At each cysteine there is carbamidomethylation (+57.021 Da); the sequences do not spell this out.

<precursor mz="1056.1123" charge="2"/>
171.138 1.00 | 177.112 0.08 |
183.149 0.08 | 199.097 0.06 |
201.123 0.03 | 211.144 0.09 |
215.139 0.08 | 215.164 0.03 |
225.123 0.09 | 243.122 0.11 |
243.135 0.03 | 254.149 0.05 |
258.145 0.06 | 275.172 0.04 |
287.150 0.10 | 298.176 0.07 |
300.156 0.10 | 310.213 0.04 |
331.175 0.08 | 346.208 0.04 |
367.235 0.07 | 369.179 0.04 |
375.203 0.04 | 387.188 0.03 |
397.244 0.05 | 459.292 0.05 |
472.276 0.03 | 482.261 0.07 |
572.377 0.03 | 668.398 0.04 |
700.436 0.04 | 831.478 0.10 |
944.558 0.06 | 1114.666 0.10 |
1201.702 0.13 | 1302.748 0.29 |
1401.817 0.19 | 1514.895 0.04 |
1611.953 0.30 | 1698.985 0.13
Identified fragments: 183.149 int(PI-CO); 201.123 y2-NH3; 211.144 int(PI); 215.139 a2; 225.123 b2-H2O; 243.135 b2; 258.145 y3-NH3; 275.172 y3; 298.176 int(ISP); 300.156 b3; 310.213 int(PIV); 346.208 y4; 397.244 int(SPIV); 459.292 y5; 482.261 b5-H2O; 572.377 y6; 700.436 y7; 831.478 y8; 944.558 y9; 1114.666 y11; 1201.702 y12; 1302.748 y13; 1401.817 y14; 1514.895 y15; 1611.953 y16; 1698.985 y17
Putative peptide: ELGISPIVTSGLIMQLLAGAK (prob. 0.99)
Share of listed intensity explained: 57%; Backbone bonds with an ion: 16 of 20; Cleavage: one end was not made by the enzyme

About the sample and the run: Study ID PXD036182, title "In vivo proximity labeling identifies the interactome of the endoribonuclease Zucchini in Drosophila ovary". The biological material was derived from Drosophila melanogaster. Experimental condition: material: ovary; genotype: transgenic Zucchini-TurboID; treatment: bait: Zucchini-TurboID; extract: streptavidin-enriched biotinylated peptides. Protease for the digest: trypsin. Precursors were fragmented using HCD; instrument: Orbitrap Eclipse.